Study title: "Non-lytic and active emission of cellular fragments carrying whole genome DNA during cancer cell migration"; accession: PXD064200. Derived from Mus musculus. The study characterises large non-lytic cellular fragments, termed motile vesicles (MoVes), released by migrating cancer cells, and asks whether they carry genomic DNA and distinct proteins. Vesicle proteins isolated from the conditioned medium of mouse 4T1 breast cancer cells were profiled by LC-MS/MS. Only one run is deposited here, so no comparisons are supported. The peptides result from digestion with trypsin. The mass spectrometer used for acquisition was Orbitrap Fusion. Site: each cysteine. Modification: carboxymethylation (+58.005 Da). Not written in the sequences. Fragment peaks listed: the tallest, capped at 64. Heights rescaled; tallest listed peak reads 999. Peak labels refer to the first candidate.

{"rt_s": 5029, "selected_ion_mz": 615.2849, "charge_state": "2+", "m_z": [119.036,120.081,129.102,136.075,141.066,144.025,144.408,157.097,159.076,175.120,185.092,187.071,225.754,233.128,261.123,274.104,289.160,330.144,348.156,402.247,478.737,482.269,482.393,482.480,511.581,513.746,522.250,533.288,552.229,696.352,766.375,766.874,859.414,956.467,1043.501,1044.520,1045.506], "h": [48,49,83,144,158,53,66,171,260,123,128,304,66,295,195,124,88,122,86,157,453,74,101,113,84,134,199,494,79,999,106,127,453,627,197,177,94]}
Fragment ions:
m/z 136.075: imm. Y
m/z 157.097: SP-CO internal
m/z 159.076: a2
m/z 175.120: y1
m/z 185.092: SP internal
m/z 187.071: b2
m/z 233.128: PY-CO internal
m/z 261.123: PY internal
m/z 274.104: b3
m/z 289.160: y2
m/z 330.144: SPY-H2O internal
m/z 348.156: SPY internal
m/z 402.247: y3
m/z 478.737: y7^2
m/z 513.746: y8-NH3^2
m/z 522.250: y8^2
m/z 533.288: y4
m/z 696.352: y5
m/z 859.414: y6
m/z 956.467: y7
m/z 1043.501: y8
Best hit: GESPYYMLNR, probability 99%
PTMs: none
Formula: C54H80N14O17S
Calculated monoisotopic mass: 1228.5547 Da
Bonds covered: 8 of 9
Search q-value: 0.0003